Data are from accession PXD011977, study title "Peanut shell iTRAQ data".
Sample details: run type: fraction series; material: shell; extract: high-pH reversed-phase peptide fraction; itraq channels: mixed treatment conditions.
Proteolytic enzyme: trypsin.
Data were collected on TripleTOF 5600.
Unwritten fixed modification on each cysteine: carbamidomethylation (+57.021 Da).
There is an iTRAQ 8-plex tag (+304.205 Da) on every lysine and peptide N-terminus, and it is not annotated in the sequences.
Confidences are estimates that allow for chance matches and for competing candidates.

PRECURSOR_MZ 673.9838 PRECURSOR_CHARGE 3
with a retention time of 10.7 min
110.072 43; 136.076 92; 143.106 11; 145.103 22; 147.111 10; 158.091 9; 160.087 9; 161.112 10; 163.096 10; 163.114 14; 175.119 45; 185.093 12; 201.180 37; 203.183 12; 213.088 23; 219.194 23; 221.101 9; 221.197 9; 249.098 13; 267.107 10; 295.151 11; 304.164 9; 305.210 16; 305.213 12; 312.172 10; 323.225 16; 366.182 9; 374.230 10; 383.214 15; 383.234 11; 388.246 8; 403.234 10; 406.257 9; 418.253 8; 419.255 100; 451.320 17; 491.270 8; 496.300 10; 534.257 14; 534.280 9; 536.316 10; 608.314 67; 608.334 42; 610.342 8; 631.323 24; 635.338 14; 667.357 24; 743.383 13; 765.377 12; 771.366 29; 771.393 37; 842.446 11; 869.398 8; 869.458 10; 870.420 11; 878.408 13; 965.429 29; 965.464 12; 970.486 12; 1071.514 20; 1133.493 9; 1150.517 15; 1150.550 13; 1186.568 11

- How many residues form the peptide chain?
  15 residues long.

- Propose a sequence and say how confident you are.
  TSDYVGQSNETMVER (secure)

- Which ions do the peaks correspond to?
  136.076: immonium Y, 158.091: y1-NH3, 175.119: y1, 304.164: y2, 305.213: tag ion, 403.234: y3, 406.257: b1, 534.280: y4, 608.314: b3, 771.393: b4, 878.408: y7, 965.429: y8, 1133.493: y10-NH3, 1150.517: y10

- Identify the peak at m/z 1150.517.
  That peak, m/z 1150.517, is y10: the last 10 residues (GQSNETMVER), charge 1+.